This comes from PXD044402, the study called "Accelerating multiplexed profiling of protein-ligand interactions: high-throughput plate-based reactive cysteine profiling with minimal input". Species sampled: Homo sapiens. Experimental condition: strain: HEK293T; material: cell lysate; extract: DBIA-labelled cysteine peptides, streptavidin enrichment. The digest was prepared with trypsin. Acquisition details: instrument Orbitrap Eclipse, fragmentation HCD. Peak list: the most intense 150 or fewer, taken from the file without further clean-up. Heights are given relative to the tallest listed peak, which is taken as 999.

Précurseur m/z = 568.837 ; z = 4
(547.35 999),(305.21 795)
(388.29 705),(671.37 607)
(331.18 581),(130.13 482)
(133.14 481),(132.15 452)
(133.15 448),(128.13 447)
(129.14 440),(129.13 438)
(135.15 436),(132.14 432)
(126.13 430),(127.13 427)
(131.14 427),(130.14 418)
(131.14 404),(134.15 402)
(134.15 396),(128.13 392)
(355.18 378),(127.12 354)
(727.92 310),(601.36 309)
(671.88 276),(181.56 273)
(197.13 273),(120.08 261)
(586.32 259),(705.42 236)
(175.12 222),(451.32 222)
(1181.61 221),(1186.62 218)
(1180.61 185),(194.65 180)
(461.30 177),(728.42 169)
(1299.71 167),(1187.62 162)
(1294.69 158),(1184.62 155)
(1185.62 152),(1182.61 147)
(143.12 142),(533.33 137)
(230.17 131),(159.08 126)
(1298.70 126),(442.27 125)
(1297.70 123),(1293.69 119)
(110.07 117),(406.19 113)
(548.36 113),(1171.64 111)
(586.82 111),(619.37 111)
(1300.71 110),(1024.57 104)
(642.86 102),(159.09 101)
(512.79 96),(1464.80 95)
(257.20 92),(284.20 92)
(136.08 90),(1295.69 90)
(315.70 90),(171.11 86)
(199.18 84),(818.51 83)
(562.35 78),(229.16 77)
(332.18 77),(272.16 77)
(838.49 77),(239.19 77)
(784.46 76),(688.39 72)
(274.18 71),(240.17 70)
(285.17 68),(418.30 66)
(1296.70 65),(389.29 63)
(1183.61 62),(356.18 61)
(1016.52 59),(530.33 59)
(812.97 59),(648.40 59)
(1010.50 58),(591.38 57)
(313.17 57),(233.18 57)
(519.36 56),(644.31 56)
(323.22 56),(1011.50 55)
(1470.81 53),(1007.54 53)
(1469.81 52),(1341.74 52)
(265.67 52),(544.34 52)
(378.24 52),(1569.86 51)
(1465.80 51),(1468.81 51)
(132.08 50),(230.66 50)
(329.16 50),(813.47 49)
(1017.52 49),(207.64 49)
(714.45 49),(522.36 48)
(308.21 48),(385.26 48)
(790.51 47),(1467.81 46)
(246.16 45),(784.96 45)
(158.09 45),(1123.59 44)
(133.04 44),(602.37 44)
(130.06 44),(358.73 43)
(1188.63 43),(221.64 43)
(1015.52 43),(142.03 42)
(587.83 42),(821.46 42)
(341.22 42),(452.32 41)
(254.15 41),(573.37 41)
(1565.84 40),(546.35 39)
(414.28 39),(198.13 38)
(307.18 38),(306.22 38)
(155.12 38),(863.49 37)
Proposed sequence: NK(tmtpro)TGLLGIFWK(tmtpro)C(cam)AR (near certain, 99%)
Modifications: a TMTpro tag on K2, a TMTpro tag on K11 and carbamidomethylation on C12
Elemental formula: C92[13C]14H172N24[15N]4O24S
Calculated monoisotopic mass: 2271.3171 Da
Bond coverage: 12 of 13
From protein: Protein kish-A (TMEM167A, Q8TBQ9)
Residues: 35-48
Taxon: Homo sapiens
Stretches of unproven order: N1-K2
What each peak is:
175.12,y1
246.16,y2
406.19,y3
838.49,y4
1024.57,y5
512.79,y5 2+
1171.64,y6
586.32,y6 2+
642.86,y7 2+
1341.74,y8
671.37,y8 2+
727.92,y9 2+
784.46,y10 2+
812.97,y11 2+
863.49,y12 2+
547.35,b2
274.18,b2 2+
648.40,b3
705.42,b4
818.51,b5
158.09,y1-NH3
821.46,y4-NH3
1007.54,y5-NH3
530.33,b2-NH3
265.67,b2-NH3 2+
315.70,b3-H2O 2+
688.39,b4-NH3
519.36,a2
790.51,a5
254.15,TGL-H2O internal
272.16,TGL internal
284.20,GLL internal
341.22,GLLG internal
573.37,K(tmtpro)TG-H2O internal
591.38,K(tmtpro)TG internal
120.08,imm(F)
133.04,imm(C(cam))
159.09,imm(W)
305.21,cleaved tag
126.13,reporter
127.12,reporter
127.13,reporter
128.13,reporter
128.13,reporter
129.13,reporter
129.14,reporter
130.13,reporter
130.14,reporter
131.14,reporter
131.14,reporter
132.14,reporter
132.15,reporter
133.14,reporter
133.15,reporter
134.15,reporter
134.15,reporter
135.15,reporter
306.22,cleaved tag iso1
548.36,b2 iso1
586.82,y6 2+ iso1
671.88,y8 2+ iso1
728.42,y9 2+ iso1
784.96,y10 2+ iso1
813.47,y11 2+ iso1